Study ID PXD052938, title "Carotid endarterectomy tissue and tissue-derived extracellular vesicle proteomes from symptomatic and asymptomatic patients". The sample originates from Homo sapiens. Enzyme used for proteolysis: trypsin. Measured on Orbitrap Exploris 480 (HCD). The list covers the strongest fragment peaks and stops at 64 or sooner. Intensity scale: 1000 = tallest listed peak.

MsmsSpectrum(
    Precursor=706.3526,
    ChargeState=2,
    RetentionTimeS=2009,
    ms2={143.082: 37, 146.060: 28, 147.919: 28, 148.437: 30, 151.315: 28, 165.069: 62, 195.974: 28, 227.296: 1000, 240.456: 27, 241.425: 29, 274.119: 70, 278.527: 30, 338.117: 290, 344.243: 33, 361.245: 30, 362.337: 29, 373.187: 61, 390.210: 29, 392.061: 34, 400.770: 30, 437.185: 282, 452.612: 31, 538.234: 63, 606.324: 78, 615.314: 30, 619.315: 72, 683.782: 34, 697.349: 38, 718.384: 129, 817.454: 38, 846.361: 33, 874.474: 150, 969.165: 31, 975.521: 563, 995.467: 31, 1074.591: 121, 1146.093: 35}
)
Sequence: M[+15.9949]W[+3.9949]VTGVVTQGASR
Probability: 90%
Modified residues: oxidation on M1 and oxidation to kynurenine on W2; Chemical formula: C59H98N18O20S; Mass error: -1.3 ppm; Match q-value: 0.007; Species: Homo sapiens; Neutral mass: 1410.691 Da; Order not fixed by the main ion series: M1-W2, T8-Q9, G10-R13
Fragment annotation:
m/z 390.210: y4+
m/z 619.315: y6+
m/z 718.384: y7+
m/z 817.454: y8+
m/z 874.474: y9+
m/z 975.521: y10+
m/z 1074.591: y11+
m/z 338.117: b2+
m/z 437.185: b3+
m/z 538.234: b4+
m/z 373.187: y4-NH3+
m/z 274.119: b2-CH4SO+
m/z 697.349: prec-H2O++